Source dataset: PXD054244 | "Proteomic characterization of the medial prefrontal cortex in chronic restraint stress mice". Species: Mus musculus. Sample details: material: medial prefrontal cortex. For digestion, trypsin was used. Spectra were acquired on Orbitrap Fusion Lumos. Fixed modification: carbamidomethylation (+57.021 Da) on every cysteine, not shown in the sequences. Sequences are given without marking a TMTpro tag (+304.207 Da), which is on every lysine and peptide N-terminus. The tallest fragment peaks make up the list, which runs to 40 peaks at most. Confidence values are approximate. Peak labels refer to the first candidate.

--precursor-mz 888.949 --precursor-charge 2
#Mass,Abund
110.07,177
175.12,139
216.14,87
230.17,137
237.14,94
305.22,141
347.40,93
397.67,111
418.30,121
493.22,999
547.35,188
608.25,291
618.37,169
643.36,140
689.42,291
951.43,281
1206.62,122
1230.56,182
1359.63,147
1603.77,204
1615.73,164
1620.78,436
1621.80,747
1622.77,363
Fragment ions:
175.12 y1
493.22 y4
608.25 y5
951.43 y8
1230.56 y11
418.30 b1
547.35 b2
618.37 b3
689.42 b4
110.07 immonium H
305.22 cleaved tag
Best match: LEAAHTLEDCASR
Match probability: 0.99
Modifications: only the fixed ones | Calculated monoisotopic mass: 1775.8797 Da | Matched intensity: 51% | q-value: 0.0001 | Protein match: Kinesin light chain 2 (Klc2, O88448) | Position in protein: 463-475